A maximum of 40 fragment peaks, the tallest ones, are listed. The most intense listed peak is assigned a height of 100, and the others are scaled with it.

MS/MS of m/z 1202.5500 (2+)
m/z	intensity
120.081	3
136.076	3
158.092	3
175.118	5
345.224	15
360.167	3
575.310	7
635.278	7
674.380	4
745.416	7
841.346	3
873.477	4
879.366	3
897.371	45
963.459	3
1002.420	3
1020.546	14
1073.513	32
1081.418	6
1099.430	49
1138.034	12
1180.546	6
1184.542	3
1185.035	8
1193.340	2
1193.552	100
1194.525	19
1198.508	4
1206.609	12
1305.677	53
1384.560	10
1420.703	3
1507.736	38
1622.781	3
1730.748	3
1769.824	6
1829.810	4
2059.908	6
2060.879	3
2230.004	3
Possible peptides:
* EEYGRFDSDVGEFQAVTELGR: 0.99
PTMs: none
Chemical formula: C104H154N28O38
Calculated monoisotopic mass: 2403.0979 Da
Matched intensity: 90%
Species: Homo sapiens
Precursor neutral mass: 2403.085 Da
Fragment annotation:
120.081	3	immonium F
136.076	3	immonium Y
158.092	3	y1-17
175.118	5	y1
345.224	15	y3
360.167	3	?
575.310	7	y5
635.278	7	b5
674.380	4	y6
745.416	7	y7
841.346	3	?
873.477	4	y8
879.366	3	b7-18
897.371	45	b7
963.459	3	y17^2
1002.420	3	?
1020.546	14	y9
1073.513	32	y19^2
1081.418	6	b9-18
1099.430	49	b9
1138.034	12	y20^2
1180.546	6	?
1184.542	3	?
1185.035	8	?
1193.340	2	?
1193.552	100	precursor-18^2
1194.525	19	?
1198.508	4	b10
1206.609	12	y11
1305.677	53	y12
1384.560	10	b12
1420.703	3	y13
1507.736	38	y14
1622.781	3	y15
1730.748	3	?
1769.824	6	y16
1829.810	4	b16
2059.908	6	b18
2060.879	3	?
2230.004	3	b20

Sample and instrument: Taxonomy: Homo sapiens. enzyme=trypsin. The fragmentation method was HCD.